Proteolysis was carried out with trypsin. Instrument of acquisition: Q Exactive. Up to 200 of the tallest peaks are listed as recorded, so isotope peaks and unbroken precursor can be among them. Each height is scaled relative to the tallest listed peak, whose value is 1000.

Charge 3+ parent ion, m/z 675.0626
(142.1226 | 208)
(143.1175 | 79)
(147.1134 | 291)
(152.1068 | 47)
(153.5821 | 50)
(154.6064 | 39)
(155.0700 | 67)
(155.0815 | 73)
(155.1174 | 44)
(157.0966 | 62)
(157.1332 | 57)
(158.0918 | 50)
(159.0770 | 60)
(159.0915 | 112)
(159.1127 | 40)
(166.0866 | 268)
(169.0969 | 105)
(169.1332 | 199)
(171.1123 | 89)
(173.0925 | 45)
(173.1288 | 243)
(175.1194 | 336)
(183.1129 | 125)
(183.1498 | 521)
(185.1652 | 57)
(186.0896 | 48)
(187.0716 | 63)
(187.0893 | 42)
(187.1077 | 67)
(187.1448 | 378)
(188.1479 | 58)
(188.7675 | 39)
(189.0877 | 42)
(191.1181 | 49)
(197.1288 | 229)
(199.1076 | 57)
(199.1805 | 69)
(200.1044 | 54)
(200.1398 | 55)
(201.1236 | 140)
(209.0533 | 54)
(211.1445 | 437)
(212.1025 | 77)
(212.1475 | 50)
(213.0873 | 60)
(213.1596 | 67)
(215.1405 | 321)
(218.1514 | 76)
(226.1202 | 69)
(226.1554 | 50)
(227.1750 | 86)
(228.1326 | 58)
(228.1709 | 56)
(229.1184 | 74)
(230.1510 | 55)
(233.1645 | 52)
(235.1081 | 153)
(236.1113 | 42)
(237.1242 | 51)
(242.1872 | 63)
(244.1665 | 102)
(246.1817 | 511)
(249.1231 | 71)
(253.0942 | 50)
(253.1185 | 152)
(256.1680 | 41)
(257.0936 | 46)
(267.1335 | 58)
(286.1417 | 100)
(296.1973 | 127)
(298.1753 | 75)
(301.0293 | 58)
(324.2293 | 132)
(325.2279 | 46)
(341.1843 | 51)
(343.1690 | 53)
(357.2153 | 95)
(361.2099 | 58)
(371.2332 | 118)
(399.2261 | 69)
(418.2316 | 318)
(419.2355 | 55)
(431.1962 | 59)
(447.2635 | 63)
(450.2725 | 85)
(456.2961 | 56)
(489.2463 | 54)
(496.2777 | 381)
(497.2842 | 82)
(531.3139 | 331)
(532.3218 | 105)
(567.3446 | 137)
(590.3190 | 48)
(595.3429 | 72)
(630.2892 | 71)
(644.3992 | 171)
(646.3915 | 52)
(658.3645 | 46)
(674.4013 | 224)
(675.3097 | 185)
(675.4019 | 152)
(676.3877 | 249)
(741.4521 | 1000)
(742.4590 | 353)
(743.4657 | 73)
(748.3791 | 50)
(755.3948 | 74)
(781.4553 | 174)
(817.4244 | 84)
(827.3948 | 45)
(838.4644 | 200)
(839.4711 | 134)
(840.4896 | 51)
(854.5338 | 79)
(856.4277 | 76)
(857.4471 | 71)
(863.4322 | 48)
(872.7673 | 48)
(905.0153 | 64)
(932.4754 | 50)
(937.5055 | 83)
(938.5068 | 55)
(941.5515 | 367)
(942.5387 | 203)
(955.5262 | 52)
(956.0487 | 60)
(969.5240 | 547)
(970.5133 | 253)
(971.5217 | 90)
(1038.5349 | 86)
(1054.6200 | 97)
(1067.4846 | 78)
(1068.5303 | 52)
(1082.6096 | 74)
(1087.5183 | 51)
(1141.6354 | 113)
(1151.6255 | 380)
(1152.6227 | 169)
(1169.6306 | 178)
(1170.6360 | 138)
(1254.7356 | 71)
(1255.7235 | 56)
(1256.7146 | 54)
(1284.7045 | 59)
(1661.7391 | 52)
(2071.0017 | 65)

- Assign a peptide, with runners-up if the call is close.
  {"LTVVRPDGMISLPLIGDVK": "99%"}

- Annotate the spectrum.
  143.12 [internal-IG-CO] | 147.11 [y1] | 171.11 [internal-IG] | 173.13 [internal-TV-CO] | 183.11 [internal-TV-H2O] | 183.15 [internal-LP-CO] | 187.14 [a2] | 188.15 [a2 13C] | 197.13 [b2-H2O] | 199.18 [internal-LI-CO] | 201.12 [internal-TV] | 211.14 [internal-LP] | 212.15 [internal-LP 13C] | 213.09 [internal-PD] | 215.14 [b2] | 227.18 [internal-LI] | 228.17 [y2-H2O] | 246.18 [y2] | 286.14 [internal-IGD] | 296.20 [b3-H2O] | 298.18 [internal-SLP] | 324.23 [internal-LPL] | 361.21 [y3] | 371.23 [y7²⁺] | 399.23 [internal-LIGD] | 418.23 [y4] | 419.24 [y4 13C] | 456.30 [internal-TVVR] | 496.28 [internal-PLIGD] | 497.28 [internal-PLIGD 13C] | 531.31 [y5] | 532.32 [y5 13C] | 595.34 [internal-PLIGDV] | 644.40 [y6] | 741.45 [y7] | 742.46 [y7 13C] | 743.47 [y7 13C2] | 781.46 [b7] | 838.46 [b8] | 839.47 [b8 13C] | 854.53 [y8] | 905.02 [y17²⁺] | 941.55 [y9] | 955.53 [y18²⁺] | 969.52 [b9] | 1082.61 [b10] | 1141.64 [a11] | 1151.63 [b11-H2O] | 1152.62 [b11-H2O 13C] | 1169.63 [b11] | 1170.64 [b11 13C]